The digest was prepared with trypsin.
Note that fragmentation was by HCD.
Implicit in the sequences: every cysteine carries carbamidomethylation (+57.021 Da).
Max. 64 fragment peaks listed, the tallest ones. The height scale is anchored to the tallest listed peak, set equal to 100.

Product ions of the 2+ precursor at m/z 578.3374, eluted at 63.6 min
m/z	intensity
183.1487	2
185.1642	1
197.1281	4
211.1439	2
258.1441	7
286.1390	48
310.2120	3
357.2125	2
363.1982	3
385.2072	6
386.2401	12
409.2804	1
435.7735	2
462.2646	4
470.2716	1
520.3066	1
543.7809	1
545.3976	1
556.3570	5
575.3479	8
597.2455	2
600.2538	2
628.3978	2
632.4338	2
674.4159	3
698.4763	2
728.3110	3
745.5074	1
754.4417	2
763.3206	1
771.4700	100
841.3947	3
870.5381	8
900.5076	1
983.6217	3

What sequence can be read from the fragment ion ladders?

Taking the precursor at m/z 578.3374 with its charge of 2+, we get a neutral mass of 1154.660 Da.

Beginning at water plus a proton (19.018), read the y ions from the C-terminus:
y ion 363.1982: +344.1804 = an unresolved gap
y ion 462.2646: +99.0664 = V
y ion 575.3479: +113.0833 = L/I
y ion 674.4159: +99.0680 = V
y ion 771.4700: +97.0541 = P
y ion 870.5381: +99.0681 = V
y ion 983.6217: +113.0836 = L/I
Spacing between the final y ion and MH+: 172.05 = tentatively D + G, order unknown

The b series is read from the N-terminus and starts from a proton (1.007):
b2 286.1390: +285.1317 = tentatively E + R, or V + W, order unknown
b3 385.2072: +99.0682 = V

Together the steps give [gap 172.05]LVPVLV[gap 344.1804], with each open stretch written as its mass. L = Leu or Ile.

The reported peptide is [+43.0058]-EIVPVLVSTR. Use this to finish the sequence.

[+43.0058]-E accounts for the 172.05 gap (calc. 172.048).
STR accounts for the 344.1804 gap (calc. 344.181).
The whole peptide comes to 1154.666 Da, against 1154.660 measured.

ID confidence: 99%
What each peak is: y3 at 363.1982, y4 at 462.2646, y5 at 575.3479, y6 at 674.4159, y7 at 771.4700, y7 2+ at 386.2401, y8 at 870.5381, y8 2+ at 435.7735, y9 at 983.6217, b2 at 286.1390, b3 at 385.2072, y7-NH3 at 754.4417, a2 at 258.1441, a3 at 357.2125, int(VP) at 197.1281, int(IVP) at 310.2120, int(IVPV) at 409.2804